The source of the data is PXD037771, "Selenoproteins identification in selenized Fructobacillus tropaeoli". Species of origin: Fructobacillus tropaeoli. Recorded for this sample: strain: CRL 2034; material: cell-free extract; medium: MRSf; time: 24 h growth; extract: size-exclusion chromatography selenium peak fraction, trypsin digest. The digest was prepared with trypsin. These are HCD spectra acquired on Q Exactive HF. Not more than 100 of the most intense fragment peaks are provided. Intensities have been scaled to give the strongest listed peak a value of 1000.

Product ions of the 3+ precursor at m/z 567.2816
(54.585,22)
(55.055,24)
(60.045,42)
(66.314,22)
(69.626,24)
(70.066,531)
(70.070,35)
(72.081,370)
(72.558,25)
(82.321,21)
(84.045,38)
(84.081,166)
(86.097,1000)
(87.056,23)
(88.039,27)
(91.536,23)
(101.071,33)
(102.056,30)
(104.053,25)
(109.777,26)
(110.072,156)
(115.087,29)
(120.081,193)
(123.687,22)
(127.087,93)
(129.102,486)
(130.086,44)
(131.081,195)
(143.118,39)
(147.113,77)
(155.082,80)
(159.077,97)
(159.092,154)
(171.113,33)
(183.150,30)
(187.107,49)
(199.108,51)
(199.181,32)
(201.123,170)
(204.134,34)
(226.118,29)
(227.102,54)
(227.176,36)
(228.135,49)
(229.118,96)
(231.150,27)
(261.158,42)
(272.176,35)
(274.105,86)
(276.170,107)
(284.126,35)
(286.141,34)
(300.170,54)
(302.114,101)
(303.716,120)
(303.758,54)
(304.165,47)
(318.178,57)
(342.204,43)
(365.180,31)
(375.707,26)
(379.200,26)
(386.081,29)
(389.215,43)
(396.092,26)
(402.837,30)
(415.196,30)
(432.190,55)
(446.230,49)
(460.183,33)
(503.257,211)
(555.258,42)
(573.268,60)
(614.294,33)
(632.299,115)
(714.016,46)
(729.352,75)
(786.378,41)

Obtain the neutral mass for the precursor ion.
Subtract 1.00728 from the m/z and multiply the result by 3: 1698.823 Da.

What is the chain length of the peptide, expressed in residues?
Length: 18 residues.

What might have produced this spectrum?
#1 SADWLIDLGPEGGAGGGK, 99%

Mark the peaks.
147.113 (y1), 204.134 (y2), 261.158 (y3), 131.081 (y3^2), 318.178 (y4), 389.215 (y5), 446.230 (y6), 503.257 (y7), 632.299 (y8), 729.352 (y9), 365.180 (y9^2), 786.378 (y10), 159.077 (b2), 274.105 (b3), 460.183 (b4), 573.268 (b5), 129.102 (y1-18), 130.086 (y1-17), 187.107 (y2-17), 614.294 (y8-18), 555.258 (b5-18), 60.045 (a1), 432.190 (a4), 127.087 (GP-28 internal), 143.118 (LG-28 internal), 155.082 (GP internal), 171.113 (LG internal), 199.108 (PE-28 internal), 199.181 (LI-28 internal), 201.123 (ID-28 internal), 227.102 (PE internal), 227.176 (LI internal), 229.118 (ID internal), 272.176 (WL-28 internal), 284.126 (GPE internal), 286.141 (DLG internal), 300.170 (WL internal), 302.114 (DW internal), 342.204 (LID internal), 415.196 (DWL internal), 70.066 (immonium P), 84.045 (immonium E-18), 84.081 (immonium K-17), 86.097 (immonium L/I), 88.039 (immonium D), 102.056 (immonium E), 159.092 (immonium W)

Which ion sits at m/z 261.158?
m/z 261.158 corresponds to y3, i.e. the last 3 residues (GGK), charge 1+.

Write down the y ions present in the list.
y1, y2, y3, y4, y5, y6, y7, y8, y9 and y10.

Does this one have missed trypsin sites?
No.